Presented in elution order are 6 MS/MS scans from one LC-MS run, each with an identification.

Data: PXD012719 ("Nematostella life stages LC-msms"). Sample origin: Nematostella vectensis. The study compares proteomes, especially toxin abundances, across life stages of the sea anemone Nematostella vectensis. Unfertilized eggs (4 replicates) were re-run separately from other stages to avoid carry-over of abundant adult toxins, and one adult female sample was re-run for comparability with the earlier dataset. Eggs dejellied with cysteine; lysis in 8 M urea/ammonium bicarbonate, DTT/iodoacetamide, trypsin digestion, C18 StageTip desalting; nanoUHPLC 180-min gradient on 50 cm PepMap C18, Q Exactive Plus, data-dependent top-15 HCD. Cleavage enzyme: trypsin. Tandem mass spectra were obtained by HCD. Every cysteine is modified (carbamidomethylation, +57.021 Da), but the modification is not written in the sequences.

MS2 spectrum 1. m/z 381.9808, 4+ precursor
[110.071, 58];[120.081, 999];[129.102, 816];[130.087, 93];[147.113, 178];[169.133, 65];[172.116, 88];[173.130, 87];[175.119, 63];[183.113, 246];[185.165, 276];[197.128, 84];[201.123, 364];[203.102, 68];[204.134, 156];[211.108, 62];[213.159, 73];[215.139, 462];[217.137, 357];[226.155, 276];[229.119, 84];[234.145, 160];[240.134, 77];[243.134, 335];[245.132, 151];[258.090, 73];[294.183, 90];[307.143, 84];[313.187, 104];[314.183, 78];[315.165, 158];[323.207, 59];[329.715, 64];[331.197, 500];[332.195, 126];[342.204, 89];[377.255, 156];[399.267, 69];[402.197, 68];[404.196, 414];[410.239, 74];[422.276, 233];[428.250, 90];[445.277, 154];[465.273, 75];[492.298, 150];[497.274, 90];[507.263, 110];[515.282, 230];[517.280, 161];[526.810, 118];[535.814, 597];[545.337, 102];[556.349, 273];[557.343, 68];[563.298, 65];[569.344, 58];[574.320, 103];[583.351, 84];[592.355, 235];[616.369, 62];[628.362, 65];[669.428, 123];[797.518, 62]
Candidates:
  LEVLSGEKLPKPSK - high, 98%
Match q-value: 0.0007
Fragment assignments: {"y1": 147.113, "y2": 234.145, "y3": 331.197, "y5": 556.349, "y6": 669.428, "y7": 797.518, "y7^2": 399.267, "y9^2": 492.298, "y10^2": 535.814, "y11^2": 592.355, "b2": 243.134, "b3": 342.204, "y1-18": 129.102, "y1-17": 130.087, "y3-18": 313.187, "y10-18^2": 526.810, "y11-18^2": 583.351, "a2": 215.139, "internal-GEK": 315.165, "internal-PKP": 323.207, "internal-SGEK": 402.197, "internal-PKPS": 410.239, "internal-GEKL": 428.250}

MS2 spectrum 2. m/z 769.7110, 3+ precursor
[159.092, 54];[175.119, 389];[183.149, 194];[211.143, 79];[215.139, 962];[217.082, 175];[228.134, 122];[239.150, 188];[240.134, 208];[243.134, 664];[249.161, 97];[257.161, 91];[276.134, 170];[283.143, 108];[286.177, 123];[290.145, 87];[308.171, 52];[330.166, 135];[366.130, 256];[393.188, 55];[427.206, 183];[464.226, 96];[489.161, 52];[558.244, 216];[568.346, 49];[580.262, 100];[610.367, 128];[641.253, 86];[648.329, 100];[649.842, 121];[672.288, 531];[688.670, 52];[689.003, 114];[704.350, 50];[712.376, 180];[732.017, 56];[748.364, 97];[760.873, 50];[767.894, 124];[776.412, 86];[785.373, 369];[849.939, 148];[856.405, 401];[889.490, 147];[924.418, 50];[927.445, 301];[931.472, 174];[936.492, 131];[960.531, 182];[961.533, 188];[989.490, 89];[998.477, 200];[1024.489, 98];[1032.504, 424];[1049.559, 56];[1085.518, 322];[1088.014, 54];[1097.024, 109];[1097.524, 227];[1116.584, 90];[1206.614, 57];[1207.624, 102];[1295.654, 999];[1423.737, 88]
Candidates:
  IESDYFQKPISAAALNMHDR picked at isotope +1 - high, 99%
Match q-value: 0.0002
Fragment assignments: {"y1": 175.119, "y2": 290.145, "y3": 427.206, "y4": 558.244, "y5": 672.288, "y6": 785.373, "y6^2": 393.188, "y7": 856.405, "y8": 927.445, "y8^2": 464.226, "y9": 998.477, "y10": 1085.518, "y12": 1295.654, "y12^2": 648.329, "y13": 1423.737, "y13^2": 712.376, "y14^2": 776.412, "y15^2": 849.939, "y16^2": 931.472, "y18^2": 1032.504, "y18^3": 688.670, "y19^2": 1097.024, "b2": 243.134, "b3": 330.166, "y14-17^2": 767.894, "y19-18^2": 1088.014, "a2": 215.139, "internal-PI-28": 183.149, "internal-PI": 211.143, "internal-ES": 217.082, "internal-LN": 228.134, "internal-QK": 257.161, "internal-FQ": 276.134, "internal-SDY": 366.130, "y18^3 M+1": 689.003, "y19^2 M+1": 1097.524}

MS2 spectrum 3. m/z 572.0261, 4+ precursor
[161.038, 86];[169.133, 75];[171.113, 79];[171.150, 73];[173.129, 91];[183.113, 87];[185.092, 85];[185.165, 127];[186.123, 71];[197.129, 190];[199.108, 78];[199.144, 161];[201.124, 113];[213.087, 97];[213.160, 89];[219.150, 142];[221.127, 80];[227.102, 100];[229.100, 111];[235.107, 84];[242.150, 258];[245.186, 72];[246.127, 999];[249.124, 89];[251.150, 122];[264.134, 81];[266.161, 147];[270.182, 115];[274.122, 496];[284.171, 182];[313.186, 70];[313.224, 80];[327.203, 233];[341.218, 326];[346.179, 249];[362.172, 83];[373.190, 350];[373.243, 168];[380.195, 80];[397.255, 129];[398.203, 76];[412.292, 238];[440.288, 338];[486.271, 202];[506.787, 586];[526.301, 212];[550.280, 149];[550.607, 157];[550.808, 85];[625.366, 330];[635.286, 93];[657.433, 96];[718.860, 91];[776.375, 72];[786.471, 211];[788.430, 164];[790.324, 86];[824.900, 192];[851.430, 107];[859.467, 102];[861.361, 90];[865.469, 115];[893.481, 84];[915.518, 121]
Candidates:
  CLVFDPDGKNYDAYVELHK picked at isotope +2 - high, 99%
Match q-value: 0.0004
Fragment assignments: {"y2": 284.171, "y3": 397.255, "y4": 526.301, "y5": 625.366, "y5^2": 313.186, "y6": 788.430, "y7": 859.467, "y12^2": 718.860, "y13^2": 776.375, "y14^2": 824.900, "b2": 274.122, "b3": 373.190, "b5": 635.286, "y2-18": 266.161, "a2": 246.127, "internal-VFD": 362.172, "internal-ELH": 380.195, "internal-PDGK": 398.203}

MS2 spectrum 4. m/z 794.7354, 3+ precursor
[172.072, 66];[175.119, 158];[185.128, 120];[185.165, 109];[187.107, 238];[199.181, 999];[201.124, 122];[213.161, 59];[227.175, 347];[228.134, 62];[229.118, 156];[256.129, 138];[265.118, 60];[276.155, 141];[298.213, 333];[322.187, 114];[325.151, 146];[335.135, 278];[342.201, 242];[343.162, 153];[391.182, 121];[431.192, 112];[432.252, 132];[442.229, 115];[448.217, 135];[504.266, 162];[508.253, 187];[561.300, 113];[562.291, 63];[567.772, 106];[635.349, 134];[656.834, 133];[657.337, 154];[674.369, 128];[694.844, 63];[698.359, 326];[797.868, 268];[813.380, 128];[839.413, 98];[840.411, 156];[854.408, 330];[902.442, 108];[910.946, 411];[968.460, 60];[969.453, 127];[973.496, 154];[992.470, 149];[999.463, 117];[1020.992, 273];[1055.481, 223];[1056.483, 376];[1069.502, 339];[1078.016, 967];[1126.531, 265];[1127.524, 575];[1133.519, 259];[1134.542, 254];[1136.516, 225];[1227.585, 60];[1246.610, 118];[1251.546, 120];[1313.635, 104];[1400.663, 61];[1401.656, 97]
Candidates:
  IINGYLLTEIDHWDHEKER picked at isotope +1 - fairly high, 95%
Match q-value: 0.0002
Fragment assignments: {"y1": 175.119, "y3": 432.252, "y5": 698.359, "y6": 813.380, "y7": 999.463, "y8": 1136.516, "y9": 1251.546, "y12^2": 797.868, "y13^2": 854.408, "y15^2": 992.470, "y16^2": 1020.992, "y17^2": 1078.016, "y18^2": 1134.542, "b2": 227.175, "b5": 561.300, "b15^2": 910.946, "y17-17^2": 1069.502, "b15-17^2": 902.442, "a2": 199.181, "internal-NG": 172.072, "internal-ID-28": 201.124, "internal-IN": 228.134, "internal-ID": 229.118, "internal-NGY": 335.135, "internal-INGY": 448.217}

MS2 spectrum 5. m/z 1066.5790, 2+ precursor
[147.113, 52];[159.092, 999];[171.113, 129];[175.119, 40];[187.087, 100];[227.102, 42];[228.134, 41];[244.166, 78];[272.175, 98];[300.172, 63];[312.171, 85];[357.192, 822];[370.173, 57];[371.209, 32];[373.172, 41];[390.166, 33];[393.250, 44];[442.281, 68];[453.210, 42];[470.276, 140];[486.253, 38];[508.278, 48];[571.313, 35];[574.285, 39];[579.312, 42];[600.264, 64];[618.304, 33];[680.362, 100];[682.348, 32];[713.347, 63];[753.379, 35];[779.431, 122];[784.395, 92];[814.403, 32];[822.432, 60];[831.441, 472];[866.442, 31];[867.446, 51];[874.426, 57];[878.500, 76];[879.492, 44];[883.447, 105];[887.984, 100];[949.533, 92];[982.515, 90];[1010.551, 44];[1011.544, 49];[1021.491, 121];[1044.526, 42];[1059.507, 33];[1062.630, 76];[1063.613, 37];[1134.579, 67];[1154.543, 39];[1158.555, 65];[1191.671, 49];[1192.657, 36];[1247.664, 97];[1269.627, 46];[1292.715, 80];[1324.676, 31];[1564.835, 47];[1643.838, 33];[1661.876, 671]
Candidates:
  AVWLPGSQTELAVVTADFVK picked at isotope +1 - high, 99%
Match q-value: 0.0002
Fragment assignments: {"y1": 147.113, "y3": 393.250, "y4": 508.278, "y5": 579.312, "y6": 680.362, "y7": 779.431, "y8": 878.500, "y9": 949.533, "y10": 1062.630, "y11": 1191.671, "y12": 1292.715, "y15": 1564.835, "y16": 1661.876, "y16^2": 831.441, "y17^2": 887.984, "b2": 171.113, "b3": 357.192, "b4": 470.276, "y16-18^2": 822.432, "a4": 442.281, "internal-WL-28": 272.175, "internal-WL": 300.172, "internal-PGSQ": 370.173, "internal-PGSQTE": 600.264, "W immonium": 159.092}

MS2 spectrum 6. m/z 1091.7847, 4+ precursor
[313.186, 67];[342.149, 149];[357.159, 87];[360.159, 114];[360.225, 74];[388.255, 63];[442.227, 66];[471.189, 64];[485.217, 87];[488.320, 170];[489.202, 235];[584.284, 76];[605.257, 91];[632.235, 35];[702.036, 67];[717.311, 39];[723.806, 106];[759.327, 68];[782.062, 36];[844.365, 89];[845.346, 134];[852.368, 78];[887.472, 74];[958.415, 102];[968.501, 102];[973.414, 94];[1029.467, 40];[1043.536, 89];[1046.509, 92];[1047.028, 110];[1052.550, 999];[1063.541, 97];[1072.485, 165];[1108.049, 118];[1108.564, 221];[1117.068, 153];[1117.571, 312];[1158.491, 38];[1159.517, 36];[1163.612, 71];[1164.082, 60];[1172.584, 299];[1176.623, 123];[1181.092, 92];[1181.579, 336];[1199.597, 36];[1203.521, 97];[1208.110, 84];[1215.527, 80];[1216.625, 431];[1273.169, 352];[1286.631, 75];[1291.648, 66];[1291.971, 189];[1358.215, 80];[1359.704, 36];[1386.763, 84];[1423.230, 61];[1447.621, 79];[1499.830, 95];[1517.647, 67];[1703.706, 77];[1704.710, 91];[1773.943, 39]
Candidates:
  EVMEPMQQVMNEAEGILAQEPAYGTDIGQVKEELDKVNK picked at isotope +3 - high, 99%
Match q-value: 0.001
Fragment assignments: {"y3": 360.225, "y4": 488.320, "y12": 1386.763, "y13": 1499.830, "y17^2": 968.501, "y19^2": 1052.550, "y19^3": 702.036, "y20^2": 1117.068, "y21^2": 1181.092, "y22^2": 1216.625, "y23^2": 1273.169, "y25^2": 1358.215, "y35^3": 1291.648, "b3": 360.159, "b4": 489.202, "b7": 845.346, "b8": 973.414, "b9": 1072.485, "b10": 1203.521, "b13": 1517.647, "b15": 1703.706, "y19-18^2": 1043.536, "y20-17^2": 1108.564, "y21-17^2": 1172.584, "y22-17^2": 1208.110, "b3-18": 342.149, "b4-18": 471.189, "internal-LAQ": 313.186, "internal-PMQ": 357.159, "internal-LAQE": 442.227, "internal-PMQQ": 485.217, "internal-PMQQV": 584.284, "internal-PAYGTD": 605.257, "y20^2 M+1": 1117.571, "y35^3 M+1": 1291.971, "b15 M+1": 1704.710}